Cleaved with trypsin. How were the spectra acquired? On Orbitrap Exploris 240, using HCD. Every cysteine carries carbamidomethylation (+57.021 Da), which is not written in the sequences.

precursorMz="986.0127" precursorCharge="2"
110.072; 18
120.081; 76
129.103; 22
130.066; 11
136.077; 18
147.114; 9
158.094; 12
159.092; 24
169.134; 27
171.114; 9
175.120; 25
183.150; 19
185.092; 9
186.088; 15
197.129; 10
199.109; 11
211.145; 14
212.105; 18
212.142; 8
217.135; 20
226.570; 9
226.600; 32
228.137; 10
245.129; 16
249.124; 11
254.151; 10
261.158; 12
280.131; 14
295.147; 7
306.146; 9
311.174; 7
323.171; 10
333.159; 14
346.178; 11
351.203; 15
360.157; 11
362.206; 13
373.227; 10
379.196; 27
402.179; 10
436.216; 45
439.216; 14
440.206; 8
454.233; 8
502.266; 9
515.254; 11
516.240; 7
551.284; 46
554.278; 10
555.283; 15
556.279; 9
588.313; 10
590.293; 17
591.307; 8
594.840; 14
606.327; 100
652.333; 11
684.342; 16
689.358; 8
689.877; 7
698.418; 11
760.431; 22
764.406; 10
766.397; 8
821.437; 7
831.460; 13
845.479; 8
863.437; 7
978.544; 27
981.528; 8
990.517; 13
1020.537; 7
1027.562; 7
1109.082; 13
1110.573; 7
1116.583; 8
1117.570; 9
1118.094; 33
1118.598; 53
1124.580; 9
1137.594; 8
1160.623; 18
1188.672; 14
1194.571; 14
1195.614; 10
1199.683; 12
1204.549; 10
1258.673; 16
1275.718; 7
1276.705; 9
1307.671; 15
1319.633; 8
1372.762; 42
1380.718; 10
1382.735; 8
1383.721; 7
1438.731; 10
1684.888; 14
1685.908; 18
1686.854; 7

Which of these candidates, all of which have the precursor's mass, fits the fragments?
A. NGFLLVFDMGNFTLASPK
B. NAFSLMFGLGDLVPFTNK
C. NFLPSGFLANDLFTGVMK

Answer: B

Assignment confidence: very strong
Fragment matches: 120.08 F immonium, 129.10 y1-H2O, 147.11 y1, 158.09 a2, 186.09 b2, 228.14 internal-GLG, 261.16 y2, 306.15 internal-AFS, 333.16 b3, 346.18 internal-PFT, 362.21 y3, 402.18 b4-H2O, 515.25 b5-H2O, 516.24 b5-NH3, 588.31 y5-H2O, 606.33 y5, 990.52 y9, 1160.62 y11, 1438.73 y13